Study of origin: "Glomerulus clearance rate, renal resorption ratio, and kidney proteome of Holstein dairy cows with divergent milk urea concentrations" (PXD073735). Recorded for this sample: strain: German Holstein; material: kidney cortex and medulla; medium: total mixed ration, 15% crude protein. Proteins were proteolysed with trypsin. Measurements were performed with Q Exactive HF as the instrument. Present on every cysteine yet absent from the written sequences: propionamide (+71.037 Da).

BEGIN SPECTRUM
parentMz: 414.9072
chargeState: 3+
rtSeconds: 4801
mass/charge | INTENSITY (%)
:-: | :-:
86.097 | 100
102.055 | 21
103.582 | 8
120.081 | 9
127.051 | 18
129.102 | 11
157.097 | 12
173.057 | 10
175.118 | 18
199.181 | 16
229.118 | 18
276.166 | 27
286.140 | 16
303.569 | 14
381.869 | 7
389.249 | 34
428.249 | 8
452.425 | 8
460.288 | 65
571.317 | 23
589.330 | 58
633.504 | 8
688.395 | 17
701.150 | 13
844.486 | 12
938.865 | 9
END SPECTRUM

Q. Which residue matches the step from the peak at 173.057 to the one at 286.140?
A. They sit 113.083 apart, and that matches leucine or isoleucine (L/I) (residue mass 113.084).

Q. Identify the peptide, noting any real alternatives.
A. GDLIGVVEALTR
Probability: 0.99

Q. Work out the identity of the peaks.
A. 86.097 = imm. L/I, 102.055 = imm. E, 129.102 = internal GV-CO, 157.097 = internal GV, 173.057 = b2, 175.118 = y1, 229.118 = internal DL, 276.166 = y2, 286.140 = b3, 389.249 = y3, 460.288 = y4, 571.317 = y5-H2O, 589.330 = y5, 688.395 = y6, 844.486 = y8

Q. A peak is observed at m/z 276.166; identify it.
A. m/z 276.166 is y2: the last 2 residues (TR), charge 1+.

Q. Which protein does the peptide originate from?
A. Patatin like phospholipase domain containing 6 (PNPLA6, F1MJZ8), residues 693 to 704.

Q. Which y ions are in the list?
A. y1, y2, y3, y4, y5, y6 and y8.

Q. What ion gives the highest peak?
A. The ion imm. L/I accounts for m/z 86.097: the immonium ion of leucine or isoleucine.